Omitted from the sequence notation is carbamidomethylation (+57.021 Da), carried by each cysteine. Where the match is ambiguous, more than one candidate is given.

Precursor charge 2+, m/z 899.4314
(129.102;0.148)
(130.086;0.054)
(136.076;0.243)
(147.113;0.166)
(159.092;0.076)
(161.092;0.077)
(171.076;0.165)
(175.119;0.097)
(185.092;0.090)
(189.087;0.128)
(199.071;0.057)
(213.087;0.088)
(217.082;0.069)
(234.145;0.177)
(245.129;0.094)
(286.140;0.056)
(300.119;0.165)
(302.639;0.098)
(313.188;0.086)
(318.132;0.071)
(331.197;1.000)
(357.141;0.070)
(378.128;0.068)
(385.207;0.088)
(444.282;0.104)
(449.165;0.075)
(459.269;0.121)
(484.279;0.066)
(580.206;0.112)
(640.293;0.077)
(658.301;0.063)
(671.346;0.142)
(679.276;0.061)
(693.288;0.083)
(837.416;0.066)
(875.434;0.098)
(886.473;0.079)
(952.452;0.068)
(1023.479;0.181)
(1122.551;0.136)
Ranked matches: {"TSETGSLVADFDMIPSK": "99%"}
Modifications: none
Chemical formula: C77H124N18O29S
Theoretical neutral mass: 1796.8502 Da
Error: -1.1 ppm
Intensity explained: 66%
Bonds covered: 10 of 16
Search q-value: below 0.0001
Order not shown by the fragments: T1-S2, T4-L7, F11-M13
Peak assignments: y1 = 147.113; y2 = 234.145; y3 = 331.197; y4 = 444.282; y7 = 837.416; y8 = 952.452; y9 = 1023.479; y10 = 1122.551; b2 = 189.087; b3 = 318.132; y1-H2O = 129.102; y1-NH3 = 130.086; y3-H2O = 313.188; b2-H2O = 171.076; b3-H2O = 300.119; b7-H2O = 658.301; a2 = 161.092; internal-PS = 185.092; internal-SE-H2O = 199.071; internal-SE = 217.082; internal-VAD = 286.140; internal-DFD = 378.128; internal-ADFD = 449.165

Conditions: Derived from Echinococcus multilocularis. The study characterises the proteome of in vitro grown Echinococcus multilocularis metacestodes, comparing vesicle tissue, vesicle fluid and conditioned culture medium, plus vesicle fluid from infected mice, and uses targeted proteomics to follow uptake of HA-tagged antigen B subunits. Digestion enzyme: trypsin. The spectra were recorded with HCD fragmentation.